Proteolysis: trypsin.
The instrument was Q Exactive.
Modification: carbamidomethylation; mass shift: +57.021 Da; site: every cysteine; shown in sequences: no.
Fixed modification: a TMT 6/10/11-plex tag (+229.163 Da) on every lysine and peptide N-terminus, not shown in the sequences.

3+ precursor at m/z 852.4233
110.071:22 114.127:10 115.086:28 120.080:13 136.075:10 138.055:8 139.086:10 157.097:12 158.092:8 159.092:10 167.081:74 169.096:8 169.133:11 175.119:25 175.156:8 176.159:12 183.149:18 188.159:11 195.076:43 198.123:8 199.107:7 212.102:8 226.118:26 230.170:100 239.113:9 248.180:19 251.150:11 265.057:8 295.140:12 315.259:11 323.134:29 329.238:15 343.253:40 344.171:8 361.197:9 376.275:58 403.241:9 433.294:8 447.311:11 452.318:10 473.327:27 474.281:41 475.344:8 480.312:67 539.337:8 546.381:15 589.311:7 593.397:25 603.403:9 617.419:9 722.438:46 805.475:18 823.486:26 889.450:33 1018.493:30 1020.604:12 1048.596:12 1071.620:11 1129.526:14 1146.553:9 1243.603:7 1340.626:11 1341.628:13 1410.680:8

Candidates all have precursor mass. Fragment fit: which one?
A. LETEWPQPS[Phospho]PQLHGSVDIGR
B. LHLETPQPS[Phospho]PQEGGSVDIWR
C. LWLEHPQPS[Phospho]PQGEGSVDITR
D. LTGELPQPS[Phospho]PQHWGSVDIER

Answer: B
b and y ions with a match: 2 for A, 14 for B, 2 for C and 2 for D.

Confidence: 98%
Peak annotations: y1+ +R = 175.119, y2+ +W = 361.197, y3+ +I = 474.281, y4+ +D = 589.311, y8+ = 889.450, y9+ +E = 1018.493, y10+ +Q = 1146.553, y11+ +P = 1243.603, b1+ +L = 343.253, b2+ +H = 480.312, b3+ +L = 593.397, b4+ +E = 722.438, b5+ +T = 823.486, b7+ +PQ = 1048.596, y1-NH3+ = 158.092, y2-NH3+ = 344.171, y10-NH3+ = 1129.526, b5-H2O+ = 805.475, b5-H2O++ = 403.241, a1+ = 315.259, a2+ = 452.318, a7+ = 1020.604, immonium H = 110.071, immonium W = 159.092, intact tag = 230.170